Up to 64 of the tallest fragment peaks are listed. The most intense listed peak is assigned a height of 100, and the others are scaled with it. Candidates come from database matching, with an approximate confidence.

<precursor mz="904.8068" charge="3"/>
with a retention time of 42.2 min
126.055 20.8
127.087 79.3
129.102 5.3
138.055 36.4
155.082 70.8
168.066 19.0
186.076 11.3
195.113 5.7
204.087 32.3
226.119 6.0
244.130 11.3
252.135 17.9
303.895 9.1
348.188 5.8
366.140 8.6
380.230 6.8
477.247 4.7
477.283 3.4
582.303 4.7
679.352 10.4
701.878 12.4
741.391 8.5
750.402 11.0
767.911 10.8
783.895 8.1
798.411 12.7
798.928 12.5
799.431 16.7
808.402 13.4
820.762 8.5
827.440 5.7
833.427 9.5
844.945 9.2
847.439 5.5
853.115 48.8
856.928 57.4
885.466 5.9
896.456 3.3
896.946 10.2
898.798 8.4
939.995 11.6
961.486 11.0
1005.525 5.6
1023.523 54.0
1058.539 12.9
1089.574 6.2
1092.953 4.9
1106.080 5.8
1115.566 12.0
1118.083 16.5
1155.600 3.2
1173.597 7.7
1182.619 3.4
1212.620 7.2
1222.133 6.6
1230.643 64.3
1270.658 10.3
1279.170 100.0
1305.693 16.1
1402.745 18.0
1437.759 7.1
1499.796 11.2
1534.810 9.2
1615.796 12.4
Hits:
  GPPPQGGNKPQGPPPPGKPQGPPAQGGSK at M+1	0.90
Calculated monoisotopic mass: 2710.3939 Da
Bond coverage: 15 of 28
From protein: Basic salivary proline-rich protein 1 (PRB1, P04280)
Organism: Homo sapiens
Measured neutral mass: 2711.399 Da (M+1 peak)
Order not fixed by the main ion series: P4-Q5, G7-K9, P10-Q11, P16-K18, P19-Q20, P22-Q25, G26-K29
Marked peaks: 127.087 is a2+; 129.102 is y1-H2O+; 155.082 is b2+; 195.113 is internal PP; 226.119 is internal PQ; 252.135 is b3+; 348.188 is y4+; 380.230 is internal PPGK; 477.247 is b5+; 477.283 is internal PPPGK; 582.303 is internal PQGGNK; 701.878 is y15++; 741.391 is y8+; 750.402 is y16++; 798.411 is y9+; 798.928 is y17++; 799.431 is y17++ isotope; 820.762 is y26+++; 827.440 is y18++; 833.427 is b9+; 844.945 is b18++; 853.115 is y27+++; 885.466 is y28+++; 898.798 is prec-NH3+++; 939.995 is y20++; 1023.523 is y11+; 1058.539 is b11+; 1089.574 is y23++; 1115.566 is b12+; 1118.083 is y24++; 1182.619 is b25++; 1212.620 is b13+; 1222.133 is y26-NH3++; 1230.643 is y26++; 1270.658 is y27-NH3++; 1279.170 is y27++; 1305.693 is y14+; 1402.745 is y15+; 1499.796 is y16+

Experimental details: The specimen is from Homo sapiens. Recorded for this sample: material: stimulated saliva; extract: LysC and trypsin digest; method: nano-LC C18 reversed phase, Q Exactive HF, top12 DDA HCD. The data were collected using HCD fragmentation.